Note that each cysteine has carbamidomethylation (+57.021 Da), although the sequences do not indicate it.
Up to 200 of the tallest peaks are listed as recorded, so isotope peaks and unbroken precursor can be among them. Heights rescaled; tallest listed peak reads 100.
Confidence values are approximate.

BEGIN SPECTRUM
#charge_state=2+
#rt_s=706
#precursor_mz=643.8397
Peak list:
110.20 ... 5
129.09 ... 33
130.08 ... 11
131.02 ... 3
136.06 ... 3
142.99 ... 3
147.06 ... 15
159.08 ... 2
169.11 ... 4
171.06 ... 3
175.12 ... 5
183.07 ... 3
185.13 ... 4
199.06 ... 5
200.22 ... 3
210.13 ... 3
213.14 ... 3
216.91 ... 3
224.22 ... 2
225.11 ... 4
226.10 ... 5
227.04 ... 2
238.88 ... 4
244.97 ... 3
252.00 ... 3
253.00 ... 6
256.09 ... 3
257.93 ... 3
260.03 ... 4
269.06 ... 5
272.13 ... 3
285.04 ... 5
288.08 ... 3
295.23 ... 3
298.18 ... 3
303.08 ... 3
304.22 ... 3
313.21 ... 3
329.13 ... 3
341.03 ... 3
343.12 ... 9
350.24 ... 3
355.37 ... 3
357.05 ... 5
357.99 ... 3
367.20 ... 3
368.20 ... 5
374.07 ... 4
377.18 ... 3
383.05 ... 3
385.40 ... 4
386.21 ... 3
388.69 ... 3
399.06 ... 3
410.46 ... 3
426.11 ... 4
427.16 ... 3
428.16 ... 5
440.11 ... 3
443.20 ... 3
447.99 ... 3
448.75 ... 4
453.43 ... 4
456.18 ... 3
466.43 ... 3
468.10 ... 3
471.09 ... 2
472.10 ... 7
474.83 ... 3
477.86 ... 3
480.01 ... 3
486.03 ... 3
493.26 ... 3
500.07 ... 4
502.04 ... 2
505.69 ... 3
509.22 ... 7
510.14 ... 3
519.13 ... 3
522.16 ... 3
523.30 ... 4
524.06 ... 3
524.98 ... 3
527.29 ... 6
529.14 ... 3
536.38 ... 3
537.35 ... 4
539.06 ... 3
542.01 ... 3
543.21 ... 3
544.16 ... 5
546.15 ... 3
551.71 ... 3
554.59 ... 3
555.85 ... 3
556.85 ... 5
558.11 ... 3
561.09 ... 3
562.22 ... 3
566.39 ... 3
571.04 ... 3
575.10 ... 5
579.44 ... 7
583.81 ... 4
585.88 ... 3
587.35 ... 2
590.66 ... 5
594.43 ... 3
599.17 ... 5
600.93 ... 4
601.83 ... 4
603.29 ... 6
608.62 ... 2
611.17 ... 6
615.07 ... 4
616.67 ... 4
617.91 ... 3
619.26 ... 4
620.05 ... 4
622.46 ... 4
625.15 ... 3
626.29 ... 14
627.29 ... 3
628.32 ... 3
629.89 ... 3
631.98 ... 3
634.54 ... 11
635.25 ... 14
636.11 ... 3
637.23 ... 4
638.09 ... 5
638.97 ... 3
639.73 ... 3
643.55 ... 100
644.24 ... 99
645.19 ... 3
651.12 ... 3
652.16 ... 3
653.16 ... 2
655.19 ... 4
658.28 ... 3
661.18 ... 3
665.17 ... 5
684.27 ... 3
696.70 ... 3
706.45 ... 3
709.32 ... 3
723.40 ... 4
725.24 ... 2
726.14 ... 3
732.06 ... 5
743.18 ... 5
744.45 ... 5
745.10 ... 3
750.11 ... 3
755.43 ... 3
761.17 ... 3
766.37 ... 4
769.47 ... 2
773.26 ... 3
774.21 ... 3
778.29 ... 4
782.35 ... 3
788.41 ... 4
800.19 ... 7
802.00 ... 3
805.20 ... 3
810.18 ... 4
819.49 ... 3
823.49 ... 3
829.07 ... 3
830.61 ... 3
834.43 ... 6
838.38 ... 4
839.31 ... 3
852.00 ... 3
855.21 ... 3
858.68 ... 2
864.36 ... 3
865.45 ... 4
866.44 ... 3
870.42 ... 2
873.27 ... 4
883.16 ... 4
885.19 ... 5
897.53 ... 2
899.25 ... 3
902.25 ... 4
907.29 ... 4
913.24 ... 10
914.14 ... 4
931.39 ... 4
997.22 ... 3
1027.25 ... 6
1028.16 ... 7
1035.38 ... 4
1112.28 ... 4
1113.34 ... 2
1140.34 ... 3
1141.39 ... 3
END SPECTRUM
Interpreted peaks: 129.09 -> y1-H2O, 147.06 -> y1, 257.93 -> a2, 260.03 -> y2, 269.06 -> b2-NH3, 329.13 -> a3, 357.05 -> b3, 374.07 -> y3, 468.10 -> b4-H2O, 486.03 -> b4, 544.16 -> y5, 615.07 -> b5, 634.54 -> precursor-H2O^2, 725.24 -> b6-H2O, 743.18 -> b6, 800.19 -> b7, 913.24 -> b8, 914.14 -> b8 M+1, 1027.25 -> b9, 1140.34 -> b10
Peptide call: ERAEEQGINLK
ID confidence: secure
Also possible: none close
Mods: none
Share of listed intensity explained: 13%
Source protein: DNA topoisomerase 2 (Top2, P15348)
Measured neutral mass: 1285.665 Da
Order taken from the database: E1-A3

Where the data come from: Organisms in this study: Drosophila melanogaster and Homo sapiens. Sample details: strain: S2. Digestion: trypsin. These spectra were measured on Orbitrap Fusion. Expect fragment mass errors of up to 0.5 m/z.